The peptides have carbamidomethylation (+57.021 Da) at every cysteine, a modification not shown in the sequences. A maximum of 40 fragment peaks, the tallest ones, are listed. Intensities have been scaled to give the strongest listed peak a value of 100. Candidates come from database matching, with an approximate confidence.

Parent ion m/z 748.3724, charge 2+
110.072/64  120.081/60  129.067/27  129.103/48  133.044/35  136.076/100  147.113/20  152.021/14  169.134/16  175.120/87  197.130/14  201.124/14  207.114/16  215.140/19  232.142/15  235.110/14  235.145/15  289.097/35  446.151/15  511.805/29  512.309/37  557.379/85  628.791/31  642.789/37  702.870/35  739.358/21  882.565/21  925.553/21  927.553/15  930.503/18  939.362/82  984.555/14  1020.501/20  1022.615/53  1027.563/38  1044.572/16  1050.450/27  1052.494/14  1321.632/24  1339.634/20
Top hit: no peptide assigned

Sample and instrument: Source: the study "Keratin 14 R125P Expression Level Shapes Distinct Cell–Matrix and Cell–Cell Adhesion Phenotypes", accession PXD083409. The origin of the sample is Homo sapiens. Sample details: material: integrin adhesion complexes from keratinocytes; time: 72 h culture; extract: DTBP-crosslinked integrin adhesion complex isolation, in-gel trypsin digestion. The protein sample was treated with trypsin for digestion. The spectra were recorded on Q Exactive HF.